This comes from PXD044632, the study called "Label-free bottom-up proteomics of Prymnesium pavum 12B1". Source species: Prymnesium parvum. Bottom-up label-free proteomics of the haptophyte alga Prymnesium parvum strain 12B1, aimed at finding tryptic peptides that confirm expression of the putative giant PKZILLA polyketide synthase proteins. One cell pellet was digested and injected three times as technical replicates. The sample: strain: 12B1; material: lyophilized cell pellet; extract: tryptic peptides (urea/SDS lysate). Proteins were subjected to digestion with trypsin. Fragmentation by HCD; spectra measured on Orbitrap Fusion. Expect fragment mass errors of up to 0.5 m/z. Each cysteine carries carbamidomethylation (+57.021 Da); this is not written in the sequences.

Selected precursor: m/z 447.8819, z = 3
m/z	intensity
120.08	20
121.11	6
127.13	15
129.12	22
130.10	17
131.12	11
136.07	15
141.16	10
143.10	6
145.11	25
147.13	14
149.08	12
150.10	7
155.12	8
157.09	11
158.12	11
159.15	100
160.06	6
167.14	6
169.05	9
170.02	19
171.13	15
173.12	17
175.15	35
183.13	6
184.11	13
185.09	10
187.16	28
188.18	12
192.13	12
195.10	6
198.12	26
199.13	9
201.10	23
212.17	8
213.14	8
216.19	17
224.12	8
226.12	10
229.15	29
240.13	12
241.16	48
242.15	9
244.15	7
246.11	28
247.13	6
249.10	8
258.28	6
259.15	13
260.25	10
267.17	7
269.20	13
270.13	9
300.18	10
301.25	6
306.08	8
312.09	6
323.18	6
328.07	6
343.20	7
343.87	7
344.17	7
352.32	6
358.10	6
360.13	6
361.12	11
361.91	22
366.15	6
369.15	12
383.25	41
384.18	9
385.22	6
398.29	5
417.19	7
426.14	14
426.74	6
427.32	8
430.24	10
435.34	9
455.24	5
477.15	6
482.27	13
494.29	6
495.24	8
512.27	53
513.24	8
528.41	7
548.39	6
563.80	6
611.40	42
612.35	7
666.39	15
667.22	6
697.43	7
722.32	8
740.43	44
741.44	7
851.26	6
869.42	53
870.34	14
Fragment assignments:
158.12: y1-17
175.15: y1
192.13: y3^2
198.12: b3-18
216.19: b3
229.15: y2-17
246.11: y2
259.15: a4
269.20: b4-18
383.25: y3
384.18: y3+i
435.34: y7^2
455.24: b6-18
494.29: y4-18
495.24: y4-17
512.27: y4
513.24: y4+i
528.41: y9^2
563.80: y10^2
611.40: y5
612.35: y5+i
740.43: y6
741.44: y6+i
869.42: y7
870.34: y7+i
Best hit: GGTASVEEVEHAR
Posterior probability: 0.99
Mods: none
Elemental formula: C54H88N18O22
Error: -6.1 ppm
Bond coverage: 9 of 12
Taxon: Prymnesium parvum
Precursor neutral mass: 1340.624 Da
Order not fixed by the main ion series: G1-T3, S5-V6